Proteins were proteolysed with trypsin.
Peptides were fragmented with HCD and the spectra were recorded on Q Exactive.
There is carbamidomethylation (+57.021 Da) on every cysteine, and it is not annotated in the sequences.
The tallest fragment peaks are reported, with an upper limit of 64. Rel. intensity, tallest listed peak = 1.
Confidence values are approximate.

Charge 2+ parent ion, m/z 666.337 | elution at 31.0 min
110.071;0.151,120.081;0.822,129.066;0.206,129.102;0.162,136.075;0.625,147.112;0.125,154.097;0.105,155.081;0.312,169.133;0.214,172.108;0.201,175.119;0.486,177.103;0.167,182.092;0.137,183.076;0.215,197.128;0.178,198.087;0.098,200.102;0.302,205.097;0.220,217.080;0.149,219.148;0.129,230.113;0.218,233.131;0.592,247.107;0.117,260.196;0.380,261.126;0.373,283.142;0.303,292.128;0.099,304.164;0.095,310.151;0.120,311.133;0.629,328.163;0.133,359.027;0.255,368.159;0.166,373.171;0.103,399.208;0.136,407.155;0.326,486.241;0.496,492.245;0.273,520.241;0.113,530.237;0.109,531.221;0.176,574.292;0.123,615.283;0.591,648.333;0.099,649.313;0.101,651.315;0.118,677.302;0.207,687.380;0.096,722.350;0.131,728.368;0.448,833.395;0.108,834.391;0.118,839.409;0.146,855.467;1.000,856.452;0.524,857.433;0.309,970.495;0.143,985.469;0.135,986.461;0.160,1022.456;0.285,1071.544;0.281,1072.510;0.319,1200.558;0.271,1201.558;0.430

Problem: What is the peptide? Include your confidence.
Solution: M(+15.99)LTDPALNEVGR
Reliability: 0.99

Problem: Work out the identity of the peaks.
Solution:
| m/z | ion |
|---|---|
| 175.119 | y1 |
| 574.292 | y5 |
| 687.380 | y6 |
| 855.467 | y8 |
| 970.495 | y9 |
| 1071.544 | y10 |
| 261.126 | b2 |
| 197.128 | b2-CH4SO |
| 233.131 | a2 |

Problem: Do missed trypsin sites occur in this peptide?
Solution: Count: 0.

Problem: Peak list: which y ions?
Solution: y1, y5, y6, y8, y9 and y10.